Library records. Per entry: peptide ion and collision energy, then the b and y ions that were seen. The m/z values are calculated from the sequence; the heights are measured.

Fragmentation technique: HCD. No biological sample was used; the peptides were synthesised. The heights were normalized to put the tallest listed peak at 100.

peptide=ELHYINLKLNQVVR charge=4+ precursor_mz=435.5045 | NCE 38
175.119 55 y1
187.132 1 y3^2
243.134 1 b2
274.187 100 y2
373.256 35 y3
380.193 23 b3
428.772 5 y7^2
501.314 7 y4
522.300 1 b13^3
543.256 12 b4
562.827 1 b9^2
615.357 15 y5
619.848 1 b10^2
656.340 3 b5
728.441 22 y6
770.383 4 b6
856.536 5 y7
883.467 4 b7
969.620 1 y8

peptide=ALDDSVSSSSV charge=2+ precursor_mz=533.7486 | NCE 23
118.086 42 y1
185.128 34 b2
205.118 100 y2
292.150 22 y3
300.155 15 b3
379.182 19 y4
466.214 83 y5
565.283 14 y6
601.283 37 b6
688.315 15 b7
775.347 17 b8

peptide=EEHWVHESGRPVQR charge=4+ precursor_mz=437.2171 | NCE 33
175.119 17 y1
250.153 6 y4^2
259.092 2 b2
303.178 7 y2
328.204 1 y5^2
355.856 43 y9^3
356.714 7 y6^2
388.879 11 y10^3
396.151 7 b3
400.230 68 y7^2
402.246 3 y3
409.683 1 b6^2
450.906 15 y11^3
464.752 100 y8^2
474.204 1 b7^2
481.897 1 b12^3
496.592 23 y12^3
499.299 23 y4
524.583 1 b13^3
533.281 45 y9^2
539.606 1 y13^3
546.231 1 b9^2
582.231 3 b4
582.815 27 y10^2
675.855 19 y11^2
681.299 2 b5
799.453 1 y7